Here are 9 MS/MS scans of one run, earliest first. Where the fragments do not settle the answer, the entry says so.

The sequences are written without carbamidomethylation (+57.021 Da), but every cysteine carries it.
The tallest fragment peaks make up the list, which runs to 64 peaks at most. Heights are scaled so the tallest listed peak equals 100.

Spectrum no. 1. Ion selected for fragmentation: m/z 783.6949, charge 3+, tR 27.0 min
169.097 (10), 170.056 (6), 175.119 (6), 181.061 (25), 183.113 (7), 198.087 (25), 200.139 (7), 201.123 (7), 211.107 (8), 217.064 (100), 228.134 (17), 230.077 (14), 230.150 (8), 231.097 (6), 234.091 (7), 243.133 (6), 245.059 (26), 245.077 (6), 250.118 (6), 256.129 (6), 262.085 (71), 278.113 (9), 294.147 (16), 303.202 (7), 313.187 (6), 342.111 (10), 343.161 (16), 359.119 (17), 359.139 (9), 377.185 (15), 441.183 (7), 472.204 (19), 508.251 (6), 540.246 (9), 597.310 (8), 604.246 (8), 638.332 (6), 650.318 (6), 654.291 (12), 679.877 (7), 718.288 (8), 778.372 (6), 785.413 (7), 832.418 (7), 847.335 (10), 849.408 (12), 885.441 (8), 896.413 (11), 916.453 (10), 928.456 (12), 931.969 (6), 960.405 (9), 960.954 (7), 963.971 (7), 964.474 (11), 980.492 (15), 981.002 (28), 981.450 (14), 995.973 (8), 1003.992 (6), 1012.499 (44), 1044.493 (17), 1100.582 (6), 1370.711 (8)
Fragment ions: y3 at 441.183, y4 at 604.246, y5 at 718.288, y6 at 847.335, y7 at 960.405, y17++ at 995.973, y18++ at 1044.493, b2 at 262.085, b3 at 359.139, y7-NH3++ at 472.204, b2-CH4SO at 198.087, b2-NH3 at 245.059, b3-NH3 at 342.111, a2 at 234.091, int(PAS) at 256.129, int(PASANR) at 597.310
What it could be: {"M[+15.9949]NPASANRPAYSILENYM[+31.9898]MK": 0.20, "M[+15.9949]NPASANRPAYSILENYMM[+31.9898]K": 0.20, "something else": 0.60}
These differ only in where the modification sits.

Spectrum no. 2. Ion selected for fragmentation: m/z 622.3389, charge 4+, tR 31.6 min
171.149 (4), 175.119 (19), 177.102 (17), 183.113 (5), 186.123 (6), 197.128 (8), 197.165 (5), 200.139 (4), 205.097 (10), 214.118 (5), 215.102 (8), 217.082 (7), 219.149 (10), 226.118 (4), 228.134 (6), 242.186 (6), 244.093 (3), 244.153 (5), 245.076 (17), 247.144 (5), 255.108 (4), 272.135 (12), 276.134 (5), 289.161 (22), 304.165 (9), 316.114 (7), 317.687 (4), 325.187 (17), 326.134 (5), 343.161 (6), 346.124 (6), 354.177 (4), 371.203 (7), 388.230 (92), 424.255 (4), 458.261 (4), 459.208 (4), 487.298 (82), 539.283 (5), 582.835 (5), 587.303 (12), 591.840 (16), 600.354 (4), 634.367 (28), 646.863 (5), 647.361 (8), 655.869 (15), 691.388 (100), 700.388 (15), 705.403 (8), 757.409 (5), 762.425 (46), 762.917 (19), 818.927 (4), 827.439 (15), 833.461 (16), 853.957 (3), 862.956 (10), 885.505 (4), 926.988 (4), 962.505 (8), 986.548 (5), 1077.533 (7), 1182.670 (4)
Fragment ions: y1 at 175.119, y2 at 289.161, y3 at 388.230, y4 at 487.298, y4++ at 244.153, y5 at 634.367, y5++ at 317.687, y6 at 691.388, y7 at 762.425, y8 at 833.461, y9 at 962.505, y10 at 1077.533, b2 at 242.186, b4 at 458.261, b5 at 587.303, b6 at 700.388, b7 at 757.409, b8 at 885.505, b9 at 986.548, b11 at 1182.670, b11++ at 591.840, b12++ at 655.869, b13++ at 705.403, b14++ at 762.917, b15++ at 827.439, b16++ at 862.956, b18++ at 926.988, y2-NH3 at 272.135, y3-NH3 at 371.203, b11-H2O++ at 582.835, b12-H2O++ at 646.863, b12-NH3++ at 647.361, b15-NH3++ at 818.927, b16-H2O++ at 853.957, int(GF-CO) at 177.102, int(GK) at 186.123, int(PV) at 197.128, int(VQ-CO) at 200.139, int(GF) at 205.097, int(VN) at 214.118, int(VN[+0.9840]) at 215.102, int(SE) at 217.082, int(FV-CO) at 219.149, int(VQ) at 228.134, int(N[+0.9840]E) at 245.076, int(FV) at 247.144, int(AGF) at 276.134, int(GFV) at 304.165, int(N[+0.9840]EA) at 316.114, int(PVQ) at 325.187, int(QVN[+0.9840]) at 343.161, int(SEE) at 346.124, int(PVQV) at 424.255, int(ISEE) at 459.208, int(PVQVN[+0.9840]) at 539.283
What it could be: {"KISEEIGKTPVQVN[+0.9840]EAAGFVVNR": 0.99}

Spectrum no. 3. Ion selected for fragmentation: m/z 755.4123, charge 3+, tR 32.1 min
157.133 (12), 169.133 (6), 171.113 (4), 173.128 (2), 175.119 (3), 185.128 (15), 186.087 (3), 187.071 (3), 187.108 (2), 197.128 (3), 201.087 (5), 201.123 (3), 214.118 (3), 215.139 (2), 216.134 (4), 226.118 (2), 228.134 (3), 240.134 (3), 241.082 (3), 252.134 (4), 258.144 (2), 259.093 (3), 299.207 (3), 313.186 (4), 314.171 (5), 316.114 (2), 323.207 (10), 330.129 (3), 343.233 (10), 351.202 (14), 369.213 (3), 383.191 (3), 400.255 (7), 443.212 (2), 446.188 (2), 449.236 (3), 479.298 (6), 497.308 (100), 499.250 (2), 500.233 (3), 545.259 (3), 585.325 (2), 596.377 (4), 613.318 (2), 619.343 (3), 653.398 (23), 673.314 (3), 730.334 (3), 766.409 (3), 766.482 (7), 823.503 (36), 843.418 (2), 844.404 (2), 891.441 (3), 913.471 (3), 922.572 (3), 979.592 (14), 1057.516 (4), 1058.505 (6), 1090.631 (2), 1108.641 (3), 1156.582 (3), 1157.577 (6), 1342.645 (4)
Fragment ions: y3 at 343.233, y4 at 400.255, y5 at 497.308, y6 at 596.377, y7 at 653.398, y8 at 766.482, y9 at 823.503, y10 at 922.572, y11 at 979.592, b2 at 185.128, b3 at 314.171, b4 at 443.212, b5 at 500.233, b6 at 613.318, b10 at 1058.505, b11 at 1157.577, b13 at 1342.645, y12-NH3 at 1090.631, a2 at 157.133, a6 at 585.325, int(VP-CO) at 169.133, int(GI) at 171.113, int(IS-CO) at 173.128, int(QG) at 186.087, int(EG) at 187.071, int(VP) at 197.128, int(AQ[+0.9840]) at 201.087, int(IS) at 201.123, int(GVG) at 214.118, int(SK) at 216.134, int(VQ) at 228.134, int(GIS-H2O) at 240.134, int(Q[+0.9840]E-H2O) at 241.082, int(PGP) at 252.134, int(GIS) at 258.144, int(Q[+0.9840]E) at 259.093, int(Q[+0.9840]EG) at 316.114, int(AQ[+0.9840]E) at 330.129, int(VPGP) at 351.202, int(SKDD) at 446.188
What it could be: {"LAQ[+0.9840]EGISKDDVQGVGIGVPGPVK": 0.90, "LAQEGISKDDVQ[+0.9840]GVGIGVPGPVK": 0.05}
These differ only in where the modification sits.

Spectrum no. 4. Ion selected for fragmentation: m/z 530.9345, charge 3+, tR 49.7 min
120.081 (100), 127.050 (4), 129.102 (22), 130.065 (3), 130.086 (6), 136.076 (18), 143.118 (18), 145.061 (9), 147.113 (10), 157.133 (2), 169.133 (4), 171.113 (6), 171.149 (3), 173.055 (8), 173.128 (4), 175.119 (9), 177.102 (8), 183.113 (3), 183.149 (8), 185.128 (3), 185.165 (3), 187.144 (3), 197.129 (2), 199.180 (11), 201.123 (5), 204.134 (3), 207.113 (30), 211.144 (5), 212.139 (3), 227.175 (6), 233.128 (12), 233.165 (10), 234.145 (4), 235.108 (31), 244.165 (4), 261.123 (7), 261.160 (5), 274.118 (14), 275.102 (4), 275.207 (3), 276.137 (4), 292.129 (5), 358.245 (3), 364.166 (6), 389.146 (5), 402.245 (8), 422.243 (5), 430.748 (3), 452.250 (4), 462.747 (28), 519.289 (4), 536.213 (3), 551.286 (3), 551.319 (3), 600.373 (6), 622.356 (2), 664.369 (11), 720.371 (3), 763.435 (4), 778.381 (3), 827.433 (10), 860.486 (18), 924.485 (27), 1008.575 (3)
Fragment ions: y1 at 147.113, y2 at 275.207, y3 at 422.243, y4 at 551.286, y5 at 664.369, y6 at 827.433, y7 at 924.485, y7++ at 462.747, y8++ at 519.289, b2 at 173.055, y1-H2O at 129.102, y1-NH3 at 130.086, y3-CH4SO at 358.245, y5-CH4SO at 600.373, y6-CH4SO at 763.435, y7-CH4SO at 860.486, y7-CH4SO++ at 430.748, b4-H2O at 389.146, b5-H2O at 536.213, a2 at 145.061, a3 at 292.129, int(LP-CO) at 183.149, int(FS-CO) at 207.113, int(LP) at 211.144, int(PY-CO) at 233.128, int(FL-CO) at 233.165, int(FS) at 235.108, int(PY) at 261.123, int(FL) at 261.160, int(M[+15.9949]K) at 276.137, int(PYLEM[+15.9949]K) at 778.381, imm. F at 120.081, imm. Y at 136.076
What it could be: {"N[+0.9840]GFSFLPYLEM[+15.9949]KK": 0.98}

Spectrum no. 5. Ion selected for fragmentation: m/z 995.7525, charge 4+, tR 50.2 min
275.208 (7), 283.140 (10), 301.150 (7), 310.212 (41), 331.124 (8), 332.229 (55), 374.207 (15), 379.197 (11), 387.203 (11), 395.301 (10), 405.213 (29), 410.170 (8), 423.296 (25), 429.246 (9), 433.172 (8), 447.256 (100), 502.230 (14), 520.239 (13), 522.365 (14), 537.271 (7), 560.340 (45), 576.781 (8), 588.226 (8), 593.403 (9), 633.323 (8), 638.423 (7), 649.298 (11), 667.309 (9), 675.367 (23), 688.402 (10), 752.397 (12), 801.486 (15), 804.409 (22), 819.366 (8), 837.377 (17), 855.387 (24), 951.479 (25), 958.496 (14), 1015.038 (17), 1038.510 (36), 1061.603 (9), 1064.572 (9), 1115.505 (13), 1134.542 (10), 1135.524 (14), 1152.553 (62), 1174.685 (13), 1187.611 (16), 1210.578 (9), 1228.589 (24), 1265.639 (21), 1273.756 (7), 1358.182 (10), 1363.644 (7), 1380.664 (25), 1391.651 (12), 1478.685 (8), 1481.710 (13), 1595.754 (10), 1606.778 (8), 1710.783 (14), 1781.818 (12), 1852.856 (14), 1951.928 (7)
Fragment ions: y2 at 275.208, y3 at 332.229, y4 at 447.256, y5 at 560.340, y6 at 675.367, y7 at 804.409, y8 at 951.479, y9 at 1038.510, y10 at 1152.553, y10++ at 576.781, y11 at 1265.639, y11++ at 633.323, y12 at 1380.664, y13 at 1481.710, y14 at 1595.754, y15 at 1710.783, y16 at 1781.818, y17 at 1852.856, y18 at 1951.928, y22++ at 1187.611, b3 at 405.213, b4 at 520.239, b5 at 667.309, b7 at 855.387, b9 at 1115.505, b10 at 1228.589, b11 at 1391.651, b12 at 1478.685, b13 at 1606.778, b16++ at 958.496, b17++ at 1015.038, b18++ at 1064.572, b24++ at 1358.182, y4-H2O at 429.246, y10-H2O at 1134.542, y10-NH3 at 1135.524, y12-NH3 at 1363.644, b3-H2O at 387.203, b4-H2O at 502.230, b5-H2O at 649.298, b7-H2O at 837.377, b10-H2O at 1210.578, int(N[+0.9840]GK) at 301.150, int(PVL) at 310.212, int(DNT) at 331.124, int(PYI) at 374.207, int(YSK) at 379.197, int(FDF) at 410.170, int(PVLI) at 423.296, int(PVLIV) at 522.365, int(PYIY) at 537.271, int(PVLIVA) at 593.403, int(PYIYSK) at 752.397
What it could be: {"EKFDFSTPYIYSKPVLIVAADNTDINSFEDIN[+0.9840]GKK": 0.98}
Protein match: ABC transporter, substrate-binding protein, family 3 (RIL182_00217, C7GCP2); Protein's organism: Roseburia intestinalis

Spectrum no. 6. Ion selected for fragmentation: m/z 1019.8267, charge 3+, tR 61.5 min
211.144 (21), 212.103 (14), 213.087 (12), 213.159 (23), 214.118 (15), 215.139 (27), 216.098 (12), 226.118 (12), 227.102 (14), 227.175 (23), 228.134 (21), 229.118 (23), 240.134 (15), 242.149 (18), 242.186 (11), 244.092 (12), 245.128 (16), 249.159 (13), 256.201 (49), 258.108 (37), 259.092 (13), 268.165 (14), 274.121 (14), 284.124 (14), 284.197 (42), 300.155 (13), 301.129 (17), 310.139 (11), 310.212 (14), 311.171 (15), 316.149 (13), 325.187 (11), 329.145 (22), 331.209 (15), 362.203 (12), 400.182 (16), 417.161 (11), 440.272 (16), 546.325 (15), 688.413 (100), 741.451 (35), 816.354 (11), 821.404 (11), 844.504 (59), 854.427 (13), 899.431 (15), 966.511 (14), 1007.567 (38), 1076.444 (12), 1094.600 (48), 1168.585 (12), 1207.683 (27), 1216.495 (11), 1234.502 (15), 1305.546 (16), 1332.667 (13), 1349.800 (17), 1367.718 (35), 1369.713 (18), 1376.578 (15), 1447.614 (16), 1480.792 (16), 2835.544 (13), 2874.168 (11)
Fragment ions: y3 at 331.209, y6 at 688.413, y8 at 844.504, y9 at 1007.567, y10 at 1094.600, y11 at 1207.683, y12 at 1367.718, y13 at 1480.792, b2 at 301.129, b7 at 816.354, b9 at 1076.444, b11 at 1234.502, b12 at 1305.546, b13 at 1376.578, b14 at 1447.614, b11-H2O at 1216.495, int(AAA) at 214.118, int(AVE) at 300.155
What it could be: {"YHTAVEDMESAAAAQLCLSYGVPFLGVR picked at isotope +2": 0.75, "YHTAVEDMESAAAAQ[+0.9840]LCLSYGVPFLGVR picked at isotope +1": 0.20}
The 1 Da shift has two readings: isotope or deamidation.
Protein match: 5'-methylthioadenosine/S-adenosylhomocysteine nucleosidase (mtnN, C7GD56); Protein's organism: Roseburia intestinalis

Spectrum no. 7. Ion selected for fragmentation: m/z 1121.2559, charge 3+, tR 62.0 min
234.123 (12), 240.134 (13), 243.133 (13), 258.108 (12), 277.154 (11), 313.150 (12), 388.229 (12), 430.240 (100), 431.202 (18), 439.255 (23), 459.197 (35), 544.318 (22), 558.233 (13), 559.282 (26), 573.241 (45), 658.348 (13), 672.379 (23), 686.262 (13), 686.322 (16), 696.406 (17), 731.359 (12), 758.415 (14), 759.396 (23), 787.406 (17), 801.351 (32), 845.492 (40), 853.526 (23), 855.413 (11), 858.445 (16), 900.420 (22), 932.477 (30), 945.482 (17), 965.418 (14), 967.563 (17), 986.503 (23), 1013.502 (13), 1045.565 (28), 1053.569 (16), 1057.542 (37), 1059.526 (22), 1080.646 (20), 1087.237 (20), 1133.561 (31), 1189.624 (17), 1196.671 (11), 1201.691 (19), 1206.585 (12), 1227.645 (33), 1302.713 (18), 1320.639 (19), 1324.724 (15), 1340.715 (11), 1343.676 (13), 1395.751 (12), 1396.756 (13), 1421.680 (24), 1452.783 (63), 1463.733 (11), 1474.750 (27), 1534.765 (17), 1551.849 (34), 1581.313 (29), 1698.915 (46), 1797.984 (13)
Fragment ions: y6 at 544.318, y9 at 853.526, y10 at 967.563, y11 at 1080.646, y13 at 1324.724, y14 at 1395.751, y15 at 1452.783, y16 at 1551.849, y17 at 1698.915, y18 at 1797.984, y26++ at 1302.713, y31++ at 1581.313, b8 at 855.413, b13-H2O at 1320.639, b18-H2O++ at 945.482, b29-H2O++ at 1463.733, int(EAG) at 258.108, int(PCTQA) at 558.233, y14 13C at 1396.756
What it could be: {"TPPCTQAVIEAGISHVFVGAEDINPLVAGAGIR picked at isotope +2": 0.90}

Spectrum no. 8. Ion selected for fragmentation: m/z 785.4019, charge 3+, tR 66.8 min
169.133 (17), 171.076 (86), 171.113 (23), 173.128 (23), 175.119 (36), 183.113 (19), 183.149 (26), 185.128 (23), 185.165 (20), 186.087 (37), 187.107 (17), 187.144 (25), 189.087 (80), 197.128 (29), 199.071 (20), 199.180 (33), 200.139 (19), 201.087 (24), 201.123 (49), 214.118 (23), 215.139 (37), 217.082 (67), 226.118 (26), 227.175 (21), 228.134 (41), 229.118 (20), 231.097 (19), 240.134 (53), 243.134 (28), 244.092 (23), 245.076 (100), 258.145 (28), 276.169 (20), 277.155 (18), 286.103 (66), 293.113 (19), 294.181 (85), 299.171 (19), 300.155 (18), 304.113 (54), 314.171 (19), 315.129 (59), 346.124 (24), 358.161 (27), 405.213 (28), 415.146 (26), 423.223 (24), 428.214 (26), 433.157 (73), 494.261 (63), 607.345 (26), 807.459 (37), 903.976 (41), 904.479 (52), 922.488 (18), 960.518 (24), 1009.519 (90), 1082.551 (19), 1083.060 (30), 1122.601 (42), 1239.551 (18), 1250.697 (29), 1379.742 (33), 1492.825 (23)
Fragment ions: y2 at 294.181, y3 at 423.223, y4 at 494.261, y5 at 607.345, y7 at 807.459, y8 at 922.488, y9 at 1009.519, y10 at 1122.601, y11 at 1250.697, y12 at 1379.742, y13 at 1492.825, y16++ at 903.976, y17++ at 960.518, y19++ at 1082.551, b2 at 189.087, b3 at 304.113, b4 at 433.157, y2-H2O at 276.169, y2-NH3 at 277.155, y3-H2O at 405.213, y8-H2O at 904.479, b2-H2O at 171.076, b3-H2O at 286.103, b4-H2O at 415.146, int(IS-CO) at 173.128, int(IS-H2O) at 183.113, int(IA) at 185.128, int(NA) at 186.087, int(TD-H2O) at 199.071, int(LI-CO) at 199.180, int(IN-CO) at 200.139, int(AE) at 201.087, int(IS) at 201.123, int(EI-CO) at 215.139, int(TD) at 217.082, int(LI) at 227.175, int(IN) at 228.134, int(EK-H2O) at 240.134, int(EI) at 243.134, int(DE) at 245.076, int(EK) at 258.145, int(INA) at 299.171, int(AEI) at 314.171, int(NAE) at 315.129, int(TDE) at 346.124, int(DEI) at 358.161, int(EINA) at 428.214, y19++ 13C at 1083.060
What it could be: {"STDEINAEIEKISDSLIAEFK picked at isotope +2": 0.99}
Protein match: Anti-sigma-V factor RsiV (rsiV, C7G713); Protein's organism: Roseburia intestinalis

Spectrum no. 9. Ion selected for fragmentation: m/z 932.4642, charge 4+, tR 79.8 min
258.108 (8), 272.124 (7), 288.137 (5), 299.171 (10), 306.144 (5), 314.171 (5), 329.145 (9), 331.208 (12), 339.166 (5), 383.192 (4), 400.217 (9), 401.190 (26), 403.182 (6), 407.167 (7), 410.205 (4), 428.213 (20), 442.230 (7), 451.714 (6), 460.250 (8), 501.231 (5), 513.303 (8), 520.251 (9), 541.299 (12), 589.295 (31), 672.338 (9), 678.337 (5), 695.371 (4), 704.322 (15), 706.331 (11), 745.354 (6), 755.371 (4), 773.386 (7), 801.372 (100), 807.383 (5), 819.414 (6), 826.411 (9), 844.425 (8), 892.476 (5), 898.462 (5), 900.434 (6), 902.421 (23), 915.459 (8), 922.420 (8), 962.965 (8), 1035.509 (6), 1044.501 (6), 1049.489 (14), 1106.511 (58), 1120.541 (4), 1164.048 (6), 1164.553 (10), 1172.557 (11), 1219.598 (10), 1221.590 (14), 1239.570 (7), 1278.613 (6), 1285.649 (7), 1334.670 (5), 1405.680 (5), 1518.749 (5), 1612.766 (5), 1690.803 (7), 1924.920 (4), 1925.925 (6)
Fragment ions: y3 at 331.208, y4 at 460.250, y5 at 589.295, y6 at 704.322, y7 at 801.372, y7++ at 401.190, y8 at 902.421, y8++ at 451.714, y9 at 1049.489, y10 at 1106.511, y11 at 1219.598, y12 at 1405.680, y13 at 1518.749, y15 at 1690.803, y17 at 1924.920, y17++ at 962.965, y20++ at 1120.541, y21++ at 1164.048, b4 at 299.171, b5 at 428.213, b6 at 541.299, b7 at 672.338, b8 at 773.386, b9 at 844.425, b10 at 915.459, b11 at 1044.501, b12 at 1172.557, b13 at 1285.649, b5-H2O at 410.205, b8-H2O at 755.371, b9-H2O at 826.411, a5 at 400.217, a6 at 513.303, int(EQ) at 258.108, int(AAE) at 272.124, int(GFT) at 306.144, int(AEI) at 314.171, int(AEQ) at 329.145, int(ISSD) at 403.182, int(PHGD) at 407.167, int(AEQL) at 442.230, int(PHGDI) at 520.251, int(PHGDIW) at 706.331, y21++ 13C at 1164.553, y17 13C at 1925.925
What it could be: {"AGVAEIMTAAEQLISSDIPHGDIWIGFTPDEEVGR picked at isotope +2": 0.99}
Protein match: Peptidase T (pepT, C7G962); Protein's organism: Roseburia intestinalis

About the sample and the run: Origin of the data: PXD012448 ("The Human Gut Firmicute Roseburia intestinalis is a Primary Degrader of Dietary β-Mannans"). Organism(s): Roseburia intestinalis L1-82. enzyme=trypsin. The mass spectrometer used was Q Exactive, with HCD as the fragmentation method.